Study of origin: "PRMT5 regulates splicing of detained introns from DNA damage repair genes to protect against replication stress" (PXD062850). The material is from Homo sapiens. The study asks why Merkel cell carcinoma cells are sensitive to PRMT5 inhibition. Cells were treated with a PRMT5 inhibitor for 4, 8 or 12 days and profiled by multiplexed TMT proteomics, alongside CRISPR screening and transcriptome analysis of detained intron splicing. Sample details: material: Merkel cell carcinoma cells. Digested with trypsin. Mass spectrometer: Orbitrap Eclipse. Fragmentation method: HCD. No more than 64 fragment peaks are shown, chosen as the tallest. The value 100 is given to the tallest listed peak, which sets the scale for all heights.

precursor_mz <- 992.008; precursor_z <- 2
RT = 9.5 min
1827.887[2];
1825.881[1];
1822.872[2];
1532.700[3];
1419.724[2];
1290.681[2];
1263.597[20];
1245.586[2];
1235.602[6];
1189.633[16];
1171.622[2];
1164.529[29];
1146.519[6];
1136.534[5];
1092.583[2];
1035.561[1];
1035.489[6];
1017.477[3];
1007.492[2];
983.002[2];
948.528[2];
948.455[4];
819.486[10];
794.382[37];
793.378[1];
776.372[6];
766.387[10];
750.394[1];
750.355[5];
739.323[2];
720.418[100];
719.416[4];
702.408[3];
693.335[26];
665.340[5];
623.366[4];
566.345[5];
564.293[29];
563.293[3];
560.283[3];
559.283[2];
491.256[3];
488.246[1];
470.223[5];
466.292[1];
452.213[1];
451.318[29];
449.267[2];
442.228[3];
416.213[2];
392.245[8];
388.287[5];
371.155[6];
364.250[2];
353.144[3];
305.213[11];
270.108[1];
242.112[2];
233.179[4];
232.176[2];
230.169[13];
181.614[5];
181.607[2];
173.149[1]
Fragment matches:
451.32  y1 +K(tmtpro)
566.35  y2 +D
623.37  y3 +G
720.42  y4 +P
819.49  y5 +V
948.53  y6 +E
1035.56  y7 +S
1092.58  y8 +G
1189.63  y9 +P
1290.68  y10 +T
1419.72  y11 +E
392.25  b1 +(tmtpro)-S
449.27  b2 +G
564.29  b3 +D
693.34  b4 +E
794.38  b5 +T
948.46  b7 +PG
1035.49  b8 +S
1164.53  b9 +E
1263.60  b10 +V
1532.70  b13 +PGD
702.41  y4-H2O
1171.62  y9-H2O
776.37  b5-H2O
1017.48  b8-H2O
1146.52  b9-H2O
1245.59  b10-H2O
364.25  a1
665.34  a4
766.39  a5
1007.49  a8
1136.53  a9
1235.60  a10
983.00  precursor-H2O^2
242.11  internal-PGS
270.11  internal-PGD
371.16  internal-PGSE
470.22  internal-PGSEV
305.21  cleaved tag
Candidates:
  (tmtpro)-SGDETPGSEVPGDK(tmtpro)	99%
Modified residues: a TMTpro tag on the N-terminus and a TMTpro tag on K14
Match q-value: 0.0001
Taxon: Homo sapiens
Measured neutral mass: 1982.001 Da
Stretches of unproven order: none